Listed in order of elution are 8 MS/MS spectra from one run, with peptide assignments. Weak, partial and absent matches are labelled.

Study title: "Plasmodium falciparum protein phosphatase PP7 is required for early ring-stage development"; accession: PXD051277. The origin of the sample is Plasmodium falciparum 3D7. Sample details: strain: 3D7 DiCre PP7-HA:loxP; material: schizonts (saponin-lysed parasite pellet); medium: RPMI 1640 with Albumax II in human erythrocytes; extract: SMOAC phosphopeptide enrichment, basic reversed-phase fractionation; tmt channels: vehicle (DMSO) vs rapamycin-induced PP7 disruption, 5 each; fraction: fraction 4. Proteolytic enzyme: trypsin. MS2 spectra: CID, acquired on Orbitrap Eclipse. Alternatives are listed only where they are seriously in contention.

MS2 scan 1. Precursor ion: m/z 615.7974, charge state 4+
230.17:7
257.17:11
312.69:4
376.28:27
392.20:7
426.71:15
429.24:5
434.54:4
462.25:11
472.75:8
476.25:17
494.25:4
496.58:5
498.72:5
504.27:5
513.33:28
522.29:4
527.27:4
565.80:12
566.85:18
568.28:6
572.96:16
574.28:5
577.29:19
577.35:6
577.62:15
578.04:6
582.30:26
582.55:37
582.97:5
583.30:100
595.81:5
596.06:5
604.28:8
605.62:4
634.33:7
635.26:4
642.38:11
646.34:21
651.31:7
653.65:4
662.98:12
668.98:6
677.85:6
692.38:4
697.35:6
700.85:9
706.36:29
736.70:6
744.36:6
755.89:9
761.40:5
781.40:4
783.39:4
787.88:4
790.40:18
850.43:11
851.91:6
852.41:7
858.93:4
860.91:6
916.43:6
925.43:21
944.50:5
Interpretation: [TMT6plex]-NSSQHS[Phospho]VGSHSVSSQEHK[TMT6plex] (very high)
Precursor mass error: +0.4 ppm
Bonds covered: 13 of 17
Source protein: Uncharacterized protein (PF3D7_0702500, Q8IC42)
Peak identities: 230.17: cleaved tag, 257.17: y2^2+, 312.69: y3-H2O^2+, 376.28: y1, 392.20: b5^2+, 426.71: b6-H3PO4^2+, 429.24: y5^2+, 472.75: y6^2+, 476.25: b7-H3PO4^2+, 504.27: y12^3+, 513.33: y2, 522.29: y7^2+, 565.80: y8^2+, 605.62: y14^3+, 634.33: y9^2+, 642.38: y3, 646.34: b4, 677.85: y10^2+, 697.35: y11-H2O^2+, 706.36: y11^2+, 755.89: y12^2+, 783.39: b5, 790.40: y13-H3PO4^2+, 852.41: b6-H3PO4, 858.93: y14-H3PO4^2+, 860.91: b15-H3PO4^2+, 925.43: b16-H3PO4^2+, 944.50: y6

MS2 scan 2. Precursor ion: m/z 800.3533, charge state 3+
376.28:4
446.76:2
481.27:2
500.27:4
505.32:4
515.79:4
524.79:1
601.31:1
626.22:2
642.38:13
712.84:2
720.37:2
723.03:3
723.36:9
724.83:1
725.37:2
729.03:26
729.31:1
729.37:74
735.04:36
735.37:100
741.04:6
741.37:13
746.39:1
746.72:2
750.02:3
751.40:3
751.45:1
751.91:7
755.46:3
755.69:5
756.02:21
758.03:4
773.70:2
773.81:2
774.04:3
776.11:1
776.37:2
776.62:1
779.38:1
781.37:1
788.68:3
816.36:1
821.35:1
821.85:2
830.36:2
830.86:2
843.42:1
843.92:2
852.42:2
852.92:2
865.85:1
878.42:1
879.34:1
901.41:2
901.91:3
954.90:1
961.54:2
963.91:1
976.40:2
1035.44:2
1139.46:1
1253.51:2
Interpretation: [TMT6plex]-SNS[Phospho]TYNYNSS[Phospho]HIHEK[TMT6plex] (low); alternatively [TMT6plex]-S[Phospho]NSTYNYNSS[Phospho]HIHEK[TMT6plex] (low)
Localization is not certain.
Source protein: Multidrug resistance-associated protein 1 (PF3D7_0112200, Q9U0N4)
Peak identities, assuming the first: 376.28: y1, 446.76: y5^2+, 481.27: y6-H3PO4^2+, 500.27: b3-H3PO4, 505.32: y2, 524.79: y7-H3PO4^2+, 601.31: b4-H3PO4, 642.38: y3, 720.37: y10-H3PO4^2+, 755.46: y4, 773.81: b11-H3PO4^2+, 830.36: b12-H3PO4^2+, 830.86: b12-H3PO4^2+ isotope, 852.42: y12-H3PO4^2+, 852.92: y12-H3PO4^2+ isotope, 878.42: b6-H3PO4, 879.34: b12^2+, 901.41: y12^2+, 901.91: y12^2+ isotope, 961.54: y6-H3PO4, 976.40: b6, 1139.46: b7, 1253.51: b8

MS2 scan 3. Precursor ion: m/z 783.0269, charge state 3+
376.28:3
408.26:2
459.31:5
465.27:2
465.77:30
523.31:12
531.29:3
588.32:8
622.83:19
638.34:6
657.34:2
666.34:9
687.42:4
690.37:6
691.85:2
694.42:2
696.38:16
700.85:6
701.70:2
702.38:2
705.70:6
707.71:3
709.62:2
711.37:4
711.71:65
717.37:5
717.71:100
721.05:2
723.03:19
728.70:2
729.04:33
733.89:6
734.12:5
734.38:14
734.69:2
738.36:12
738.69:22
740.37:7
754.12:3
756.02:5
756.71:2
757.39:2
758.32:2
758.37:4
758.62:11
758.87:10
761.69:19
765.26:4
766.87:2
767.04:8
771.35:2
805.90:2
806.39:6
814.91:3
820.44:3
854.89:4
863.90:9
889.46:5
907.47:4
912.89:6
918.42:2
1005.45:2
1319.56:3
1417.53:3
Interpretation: [TMT6plex]-NK[TMT6plex]NDMNS[Phospho]SS[Phospho]LDM[Oxidation]K[TMT6plex] (very high)
Precursor mass error: -0.8 ppm
Bonds covered: 9 of 12
Source protein: Exportin-1, putative (PF3D7_0302900, O77312)
Peak identities: 376.28: y1, 408.26: b3^2+, 459.31: y2-CH4SO, 465.77: b4^2+, 523.31: y2, 531.29: b5^2+, 588.32: b6^2+, 622.83: b7-H3PO4^2+, 638.34: y3, 666.34: b8-H3PO4^2+, 687.42: y4-CH4SO, 761.69: p-CH4SO^3+, 806.39: b10-H3PO4^2+, 820.44: y5-H3PO4, 863.90: b11-H3PO4^2+, 907.47: y6-H3PO4, 912.89: b11^2+, 918.42: y5, 1005.45: y6, 1319.56: y9-H3PO4, 1417.53: y9

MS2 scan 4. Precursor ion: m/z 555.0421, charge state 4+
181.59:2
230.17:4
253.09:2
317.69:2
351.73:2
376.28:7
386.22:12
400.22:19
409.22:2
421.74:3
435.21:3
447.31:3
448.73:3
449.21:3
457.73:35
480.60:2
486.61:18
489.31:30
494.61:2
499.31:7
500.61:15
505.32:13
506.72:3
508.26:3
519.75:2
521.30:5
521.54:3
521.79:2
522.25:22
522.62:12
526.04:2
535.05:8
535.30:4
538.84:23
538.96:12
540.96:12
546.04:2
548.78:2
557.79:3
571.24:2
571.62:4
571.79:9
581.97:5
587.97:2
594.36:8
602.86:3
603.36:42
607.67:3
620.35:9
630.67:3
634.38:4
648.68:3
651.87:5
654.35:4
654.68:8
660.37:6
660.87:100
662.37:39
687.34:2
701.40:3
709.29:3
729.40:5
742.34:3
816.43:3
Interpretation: [TMT6plex]-S[Phospho]LSYHDEVK[TMT6plex]DEK[TMT6plex] (moderate); alternatively [TMT6plex]-SLS[Phospho]YHDEVK[TMT6plex]DEK[TMT6plex] (very low)
Localization is not certain.
Source protein: Uncharacterized protein (PF3D7_1464500, Q8IKJ2)
Peak identities, assuming the first: 230.17: cleaved tag, 253.09: int HD, 376.28: y1, 400.22: b5-H3PO4^2+, 449.21: b5^2+, 457.73: b6-H3PO4^2+, 486.61: y8^3+, 489.31: y4^2+, 499.31: b3-H3PO4, 505.32: y2, 506.72: b6^2+, 522.25: b7-H3PO4^2+, 538.84: y5^2+, 540.96: y9^3+, 571.24: b7^2+, 571.62: b10^3+, 571.79: b8-H3PO4^2+, 594.36: y6-H2O^2+, 603.36: y6^2+, 607.67: y11^3+, 620.35: y3, 651.87: y7-H2O^2+, 660.87: y7^2+, 662.37: b4-H3PO4, 701.40: int DEVK[TMT6plex], 729.40: y8^2+, 742.34: b4-H2O

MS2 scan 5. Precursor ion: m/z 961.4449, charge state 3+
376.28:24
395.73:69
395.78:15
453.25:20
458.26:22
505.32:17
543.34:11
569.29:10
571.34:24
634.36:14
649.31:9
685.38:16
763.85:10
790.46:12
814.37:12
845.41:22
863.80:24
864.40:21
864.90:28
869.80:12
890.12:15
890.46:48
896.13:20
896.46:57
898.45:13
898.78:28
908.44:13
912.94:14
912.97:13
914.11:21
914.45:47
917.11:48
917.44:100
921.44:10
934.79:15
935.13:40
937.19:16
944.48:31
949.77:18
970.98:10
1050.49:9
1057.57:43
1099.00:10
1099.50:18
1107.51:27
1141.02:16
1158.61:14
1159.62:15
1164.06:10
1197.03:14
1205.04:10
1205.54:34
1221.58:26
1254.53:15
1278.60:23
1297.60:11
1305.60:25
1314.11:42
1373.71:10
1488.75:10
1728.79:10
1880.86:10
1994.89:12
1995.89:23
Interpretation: [TMT6plex]-NNINC[Carbamidomethyl]VITTNNC[Carbamidomethyl]YS[Phospho]DREEK[TMT6plex] (very high)
Precursor mass error: -0.4 ppm
Bonds covered: 13 of 18
Source protein: diphosphoinositol-pentakisphosphate 1-kinase (PF3D7_1430300, Q8ILG1)
Peak identities: 376.28: y1, 395.73: y4^2+, 453.25: y5^2+, 458.26: b2, 505.32: y2, 543.34: a3, 569.29: y7-H3PO4^2+, 571.34: b3, 634.36: y3, 649.31: y8-H3PO4^2+, 685.38: b4, 790.46: y4, 845.41: b5, 864.40: y12-H3PO4^2+, 864.90: y12-H3PO4^2+ isotope, 944.48: b6, 1050.49: y15-H3PO4^2+, 1057.57: b7, 1107.51: y16-H3PO4^2+, 1158.61: b8, 1159.62: b8 isotope, 1164.06: y17-H3PO4^2+, 1205.04: b18-H3PO4^2+, 1297.60: y8-H3PO4, 1373.71: b10, 1994.89: b15-H3PO4, 1995.89: b15-H3PO4 isotope

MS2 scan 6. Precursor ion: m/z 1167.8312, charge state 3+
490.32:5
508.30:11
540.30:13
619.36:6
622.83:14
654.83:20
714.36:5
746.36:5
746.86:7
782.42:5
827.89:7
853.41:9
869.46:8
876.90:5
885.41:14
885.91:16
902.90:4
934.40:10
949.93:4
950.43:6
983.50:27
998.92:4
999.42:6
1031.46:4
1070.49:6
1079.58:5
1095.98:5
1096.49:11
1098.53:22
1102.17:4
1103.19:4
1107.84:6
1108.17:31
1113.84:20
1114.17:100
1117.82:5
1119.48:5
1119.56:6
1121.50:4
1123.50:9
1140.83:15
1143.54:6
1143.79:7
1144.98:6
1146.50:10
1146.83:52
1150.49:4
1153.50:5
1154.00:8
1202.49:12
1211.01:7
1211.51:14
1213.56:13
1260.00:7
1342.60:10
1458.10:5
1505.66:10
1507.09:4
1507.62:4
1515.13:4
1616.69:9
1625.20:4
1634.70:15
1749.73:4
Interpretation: [TMT6plex]-M[Oxidation]K[TMT6plex]TEDNDNS[Phospho]YDEYEDDNSYENK[TMT6plex] (very high)
Precursor mass error: +0.6 ppm
Bonds covered: 13 of 21
Source protein: Origin recognition complex subunit 2 (PF3D7_0705300, Q8IC17)
Peak identities: 490.32: y2, 540.30: b5^2+, 619.36: y3, 654.83: b7^2+, 746.36: b9-H3PO4^2+, 746.86: b9-H3PO4^2+ isotope, 782.42: y4, 827.89: b10-H3PO4^2+, 869.46: y5, 885.41: b11-H3PO4^2+, 885.91: b11-H3PO4^2+ isotope, 934.40: b11^2+, 949.93: b12-H3PO4^2+, 950.43: b12-H3PO4^2+ isotope, 983.50: y6, 998.92: b12^2+, 999.42: b12^2+ isotope, 1031.46: b13-H3PO4^2+, 1079.58: b5, 1095.98: b14-H3PO4^2+, 1096.49: b14-H3PO4^2+ isotope, 1098.53: y7, 1144.98: b14^2+, 1146.50: p-CH4SO^3+, 1153.50: b15-H3PO4^2+, 1154.00: b15-H3PO4^2+ isotope, 1202.49: b15^2+, 1211.01: b16-H3PO4^2+, 1211.51: b16-H3PO4^2+ isotope, 1213.56: y8, 1260.00: b16^2+, 1342.60: y9, 1505.66: y10, 1616.69: y11-H2O, 1634.70: y11, 1749.73: y12

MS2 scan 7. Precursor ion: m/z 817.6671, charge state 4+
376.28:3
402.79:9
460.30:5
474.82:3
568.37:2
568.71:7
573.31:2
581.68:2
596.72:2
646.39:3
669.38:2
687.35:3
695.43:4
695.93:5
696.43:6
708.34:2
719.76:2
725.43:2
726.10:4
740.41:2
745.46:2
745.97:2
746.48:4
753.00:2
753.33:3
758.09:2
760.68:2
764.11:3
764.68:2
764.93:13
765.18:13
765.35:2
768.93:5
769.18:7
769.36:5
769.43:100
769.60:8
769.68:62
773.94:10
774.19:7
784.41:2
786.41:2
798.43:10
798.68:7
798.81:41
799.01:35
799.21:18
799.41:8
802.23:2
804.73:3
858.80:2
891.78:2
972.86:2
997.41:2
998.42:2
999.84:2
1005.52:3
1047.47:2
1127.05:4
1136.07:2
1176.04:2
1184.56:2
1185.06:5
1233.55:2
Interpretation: [TMT6plex]-NIET[Phospho]DDEEET[Phospho]LVVK[TMT6plex]DDAK[TMT6plex]K[TMT6plex] (high)
Precursor mass error: +0.3 ppm
Bonds covered: 5 of 18
Source protein: Mature parasite-infected erythrocyte surface antigen (PF3D7_0500800, Q8I492)
Peak identities: 376.28: y1, 402.79: y3^2+, 460.30: y4^2+, 568.37: y9^3+, 669.38: b4-H3PO4, 784.41: b5-H3PO4, 997.41: b6, 998.42: b6 isotope

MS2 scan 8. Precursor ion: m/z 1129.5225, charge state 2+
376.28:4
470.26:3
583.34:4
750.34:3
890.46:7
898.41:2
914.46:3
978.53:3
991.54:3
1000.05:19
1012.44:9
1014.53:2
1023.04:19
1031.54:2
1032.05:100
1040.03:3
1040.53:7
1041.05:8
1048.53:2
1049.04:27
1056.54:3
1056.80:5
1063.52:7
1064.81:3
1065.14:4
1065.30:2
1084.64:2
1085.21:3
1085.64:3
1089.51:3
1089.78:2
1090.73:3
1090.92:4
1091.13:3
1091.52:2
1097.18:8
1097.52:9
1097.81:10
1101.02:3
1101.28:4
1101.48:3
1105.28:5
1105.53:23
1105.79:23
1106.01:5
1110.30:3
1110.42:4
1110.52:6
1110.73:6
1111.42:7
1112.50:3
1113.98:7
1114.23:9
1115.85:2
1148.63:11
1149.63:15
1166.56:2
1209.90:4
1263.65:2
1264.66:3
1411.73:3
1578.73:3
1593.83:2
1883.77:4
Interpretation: [TMT6plex]-GNS[Phospho]LS[Phospho]FDGINM[Oxidation]NNIK[TMT6plex] (high)
Precursor mass error: +2.1 ppm
Bonds covered: 4 of 14
Source protein: Uncharacterized protein (PF3D7_1318300, Q8IED3)
Peak identities: 376.28: y1, 470.26: b3-H3PO4, 583.34: b4-H3PO4, 750.34: b5-H3PO4, 978.53: y6, 1012.44: b7-H3PO4, 1084.64: y8-CH4SO, 1085.64: y8-CH4SO isotope, 1097.52: p-CH4SO^2+, 1110.42: b7, 1148.63: y8, 1149.63: y8 isotope, 1263.65: y9, 1264.66: y9 isotope